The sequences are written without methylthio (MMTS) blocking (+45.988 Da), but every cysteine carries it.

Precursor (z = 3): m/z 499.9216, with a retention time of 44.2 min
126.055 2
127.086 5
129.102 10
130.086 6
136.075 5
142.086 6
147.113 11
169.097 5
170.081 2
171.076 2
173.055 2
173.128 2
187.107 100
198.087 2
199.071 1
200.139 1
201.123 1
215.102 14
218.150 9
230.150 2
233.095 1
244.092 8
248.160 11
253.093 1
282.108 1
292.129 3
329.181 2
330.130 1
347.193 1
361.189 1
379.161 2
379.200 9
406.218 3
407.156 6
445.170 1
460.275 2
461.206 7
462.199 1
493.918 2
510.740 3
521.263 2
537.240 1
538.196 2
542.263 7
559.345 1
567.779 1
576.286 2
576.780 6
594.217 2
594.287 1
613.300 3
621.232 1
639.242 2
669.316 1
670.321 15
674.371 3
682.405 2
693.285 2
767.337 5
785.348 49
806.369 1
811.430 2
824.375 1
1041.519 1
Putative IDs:
#1 QSLQTEHDVLEAK: confident
Modifications: none
Calculated mass: 1496.7471 Da
Error: -2.7 ppm
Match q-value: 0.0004
Peptide ends: one end was not made by the enzyme
Stretches of unproven order: Q1-L3, T5-E6
Assignments:
147.113 y1
218.150 y2
347.193 y3
460.275 y4
559.345 y5
674.371 y6
811.430 y7
406.218 y7^2
1041.519 y9
521.263 y9^2
329.181 b3
576.286 b10^2
129.102 y1-H2O
130.086 y1-NH3
200.139 y2-H2O
201.123 y2-NH3
576.780 y10-NH3^2
198.087 b2-H2O
199.071 b2-NH3
669.316 b6-H2O
461.206 b8-H2O^2
510.740 b9-H2O^2
567.779 b10-NH3^2
493.918 precursor-H2O^3

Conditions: The origin of the sample is Marchantia polymorpha. The peptides result from digestion with trypsin. Instrument used: Orbitrap Exploris 480. Fragmentation used: HCD.